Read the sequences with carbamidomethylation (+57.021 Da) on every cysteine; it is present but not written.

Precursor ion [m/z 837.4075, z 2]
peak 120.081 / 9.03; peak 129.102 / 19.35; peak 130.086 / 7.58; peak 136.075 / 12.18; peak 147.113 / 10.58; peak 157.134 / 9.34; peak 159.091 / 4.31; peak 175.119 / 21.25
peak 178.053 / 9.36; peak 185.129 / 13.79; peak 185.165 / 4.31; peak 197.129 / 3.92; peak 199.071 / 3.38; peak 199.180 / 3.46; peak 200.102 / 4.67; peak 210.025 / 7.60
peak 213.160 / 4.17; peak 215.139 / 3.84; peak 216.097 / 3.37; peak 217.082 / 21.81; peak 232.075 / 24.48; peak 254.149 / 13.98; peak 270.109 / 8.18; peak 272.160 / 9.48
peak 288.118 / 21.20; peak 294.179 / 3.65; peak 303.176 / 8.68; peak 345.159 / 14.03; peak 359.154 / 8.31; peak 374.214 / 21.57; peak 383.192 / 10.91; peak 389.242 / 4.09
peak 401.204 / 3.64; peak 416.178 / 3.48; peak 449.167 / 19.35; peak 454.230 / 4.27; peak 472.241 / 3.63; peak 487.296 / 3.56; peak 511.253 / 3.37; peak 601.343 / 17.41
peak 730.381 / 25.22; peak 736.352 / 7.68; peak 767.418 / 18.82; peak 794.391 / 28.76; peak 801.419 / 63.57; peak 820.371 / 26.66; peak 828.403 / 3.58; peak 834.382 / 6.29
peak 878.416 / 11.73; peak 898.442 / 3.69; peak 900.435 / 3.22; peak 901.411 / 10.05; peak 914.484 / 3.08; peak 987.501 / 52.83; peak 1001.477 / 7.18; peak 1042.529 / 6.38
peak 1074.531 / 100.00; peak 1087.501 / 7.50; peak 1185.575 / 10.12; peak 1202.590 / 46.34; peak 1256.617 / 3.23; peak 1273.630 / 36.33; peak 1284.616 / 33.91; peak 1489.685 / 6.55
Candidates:
- LASEAQSWAENLAQR (0.90)
Molecular formula: C71H112N22O25 | Residues the ladder does not order: L1-A2
Identified fragments:
peak 120.081 / 9.03 "?"; peak 129.102 / 19.35 "?"; peak 130.086 / 7.58 "?"; peak 136.075 / 12.18 "?"; peak 147.113 / 10.58 "?"; peak 157.134 / 9.34 "a(2)"; peak 159.091 / 4.31 "immonium W"; peak 175.119 / 21.25 "y(1)"
peak 178.053 / 9.36 "?"; peak 185.129 / 13.79 "b(2)"; peak 185.165 / 4.31 "?"; peak 197.129 / 3.92 "?"; peak 199.071 / 3.38 "SE-H2O internal"; peak 199.180 / 3.46 "?"; peak 200.102 / 4.67 "AQ internal"; peak 210.025 / 7.60 "?"
peak 213.160 / 4.17 "?"; peak 215.139 / 3.84 "?"; peak 216.097 / 3.37 "QS internal"; peak 217.082 / 21.81 "SE internal"; peak 232.075 / 24.48 "?"; peak 254.149 / 13.98 "b(3)-H2O"; peak 270.109 / 8.18 "ASE-H2O internal"; peak 272.160 / 9.48 "b(3)"
peak 288.118 / 21.20 "ASE internal"; peak 294.179 / 3.65 "?"; peak 303.176 / 8.68 "y(2)"; peak 345.159 / 14.03 "?"; peak 359.154 / 8.31 "ASEA internal"; peak 374.214 / 21.57 "y(3)"; peak 383.192 / 10.91 "b(4)-H2O"; peak 389.242 / 4.09 "?"
peak 401.204 / 3.64 "b(4)"; peak 416.178 / 3.48 "SEAQ internal"; peak 449.167 / 19.35 "?"; peak 454.230 / 4.27 "b(5)-H2O"; peak 472.241 / 3.63 "b(5)"; peak 487.296 / 3.56 "y(4)"; peak 511.253 / 3.37 "?"; peak 601.343 / 17.41 "y(5)"
peak 730.381 / 25.22 "y(6)"; peak 736.352 / 7.68 "y(13)-H2O²⁺"; peak 767.418 / 18.82 "?"; peak 794.391 / 28.76 "?"; peak 801.419 / 63.57 "y(7)"; peak 820.371 / 26.66 "?"; peak 828.403 / 3.58 "prec-H2O²⁺"; peak 834.382 / 6.29 "?"
peak 878.416 / 11.73 "?"; peak 898.442 / 3.69 "?"; peak 900.435 / 3.22 "?"; peak 901.411 / 10.05 "?"; peak 914.484 / 3.08 "?"; peak 987.501 / 52.83 "y(8)"; peak 1001.477 / 7.18 "?"; peak 1042.529 / 6.38 "?"
peak 1074.531 / 100.00 "y(9)"; peak 1087.501 / 7.50 "?"; peak 1185.575 / 10.12 "y(10)-NH3"; peak 1202.590 / 46.34 "y(10)"; peak 1256.617 / 3.23 "y(11)-NH3"; peak 1273.630 / 36.33 "y(11)"; peak 1284.616 / 33.91 "?"; peak 1489.685 / 6.55 "y(13)"

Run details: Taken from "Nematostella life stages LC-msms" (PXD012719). Derived from Nematostella vectensis. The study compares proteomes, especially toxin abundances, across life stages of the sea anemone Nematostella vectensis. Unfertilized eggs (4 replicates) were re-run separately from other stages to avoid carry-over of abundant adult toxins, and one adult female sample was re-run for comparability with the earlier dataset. Proteolysis was carried out with trypsin. The mass spectrometer was Q Exactive. Multiply charged fragments may be listed at their singly charged m/z, since the data were charge-deconvoluted.